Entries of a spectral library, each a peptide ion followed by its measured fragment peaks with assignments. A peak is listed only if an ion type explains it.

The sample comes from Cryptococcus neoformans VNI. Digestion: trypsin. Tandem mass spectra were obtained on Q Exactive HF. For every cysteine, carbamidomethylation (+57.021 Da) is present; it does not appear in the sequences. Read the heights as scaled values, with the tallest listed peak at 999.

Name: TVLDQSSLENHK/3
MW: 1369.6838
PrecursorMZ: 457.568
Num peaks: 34
60.045 25 imm. S
72.081 193 imm. V
74.061 77 y1 2+
84.045 54 imm. E-H2O
84.081 20 imm. K-NH3
86.097 182 imm. L/I
101.071 151 imm. Q
102.055 10 imm. E
129.102 39 y1-H2O
130.086 12 y1-NH3
147.113 40 y1
173.129 999 a2
183.113 22 b2-H2O
185.165 20 int VL-CO
201.123 310 b2
213.159 10 int VL
216.098 13 int QS
229.118 68 int LD
244.093 45 int DQ
284.172 23 y2
357.177 47 int LDQ
398.215 32 y3
444.208 12 int LDQS
462.730 23 y8-H2O 2+
463.223 40 y8-NH3 2+
471.736 29 y8 2+
527.257 43 y4
529.249 49 y9 2+
576.788 16 y10-H2O 2+
577.282 25 y10-NH3 2+
585.791 157 y10 2+
640.343 24 y5
727.372 31 y6
814.406 29 y7
Confidence: secure

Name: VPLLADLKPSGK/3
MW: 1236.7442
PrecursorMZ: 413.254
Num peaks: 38
70.066 399 imm. P
72.081 999 imm. V
84.081 84 imm. K-NH3
86.097 325 imm. L/I
129.102 457 y1-H2O
130.086 22 y1-NH3
147.112 34 y1
157.133 19 int LA-CO
169.133 114 a2
183.149 246 int PL-CO
185.128 15 int LA
194.613 22 y4 2+
197.128 84 b2
199.180 105 int LL-CO
204.134 34 y2
211.143 263 int PL
227.175 70 int LL
242.186 69 int LK
291.165 21 y3
298.212 11 int LLA
300.154 34 int LAD
310.212 19 b3
315.201 228 y6 2+
324.227 81 int PLL
370.207 30 y4-H2O
380.231 177 y11 3+
388.217 446 y4
395.265 33 int PLLA
408.233 54 y8 2+
464.775 113 y9 2+
510.291 167 int PLLAD
521.317 98 y10 2+
569.843 153 y11 2+
609.358 43 b6
623.374 21 int PLLADL
744.424 26 y7
815.458 45 y8
928.544 11 y9
Confidence: secure

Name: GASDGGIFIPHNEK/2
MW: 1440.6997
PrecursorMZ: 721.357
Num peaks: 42
70.066 30 imm. P
86.097 21 imm. L/I
101.071 64 a2
129.066 139 b2
129.102 34 y1-H2O
147.113 66 y1
198.087 16 b3-H2O
216.098 65 b3
235.119 18 int PH
258.144 18 y2-H2O
260.088 22 int SDG
276.155 42 y2
313.113 57 b4-H2O
317.109 24 int SDGG
331.124 73 b4
343.161 23 int DGGI
370.136 45 b5-H2O
375.203 32 int GGIF
388.145 38 b5
390.197 105 y3
427.156 60 b6-H2O
445.167 69 b6
478.204 27 int PHNE
527.257 61 y4
527.788 17 y9 2+
530.257 105 a7
540.241 122 b7-H2O
556.301 24 y10 2+
558.251 129 b7
606.299 37 y5-H2O
613.813 20 y11 2+
624.309 999 y5
657.328 24 y12 2+
677.327 18 a8
687.311 38 b8-H2O
705.320 76 b8
712.352 25 precursor-H2O 2+
737.394 73 y6
790.412 26 a9
800.397 29 b9-H2O
818.402 54 b9
884.461 70 y7
Confidence: secure

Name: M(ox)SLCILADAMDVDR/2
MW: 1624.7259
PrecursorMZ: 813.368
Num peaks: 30
72.081 400 imm. V
86.097 999 imm. L/I
158.092 90 y1-NH3
175.119 274 y1
185.128 60 int LA
187.072 63 int AD
201.123 89 int SL
207.079 85 a2
227.175 62 int IL
235.074 690 b2
246.126 56 int LC-CO
274.122 127 int LC
284.160 66 b3-CH4SO
290.145 149 y2
320.163 134 a3
330.148 137 b3-H2O
348.158 916 b3
387.206 61 int LCI
389.214 154 y3
417.180 125 int AMDV
504.240 204 y4
508.189 327 b4
593.276 86 a5
603.262 103 b5-H2O
621.273 192 b5
635.280 88 y5
706.318 118 y6
716.344 59 b6-H2O
734.356 75 b6
892.386 90 y8
Confidence: secure

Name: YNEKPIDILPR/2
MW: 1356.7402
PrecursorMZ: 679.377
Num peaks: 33
70.066 300 imm. P
84.081 189 imm. K-NH3
86.097 575 imm. L/I
102.055 67 imm. E
136.076 443 imm. Y
175.119 120 y1
183.149 473 int PI-CO
201.124 60 int ID-CO
211.144 532 int PI
216.097 154 int NE-CO
229.118 85 int ID
240.134 722 int EK-H2O
244.093 176 int NE
250.118 63 a2
255.145 76 y2-NH3
258.145 376 int EK
261.086 94 b2-NH3
272.171 335 y2
278.113 803 b2
324.228 165 int ILP
372.187 103 int NEK
379.160 76 a3
385.256 184 y3
390.129 155 b3-NH3
407.155 999 b3
476.302 90 y8 2+
498.339 599 y4
518.225 123 b4-NH3
535.249 229 b4
597.846 94 y10 2+
613.367 90 y5
670.371 89 precursor-H2O 2+
823.503 929 y7
Confidence: secure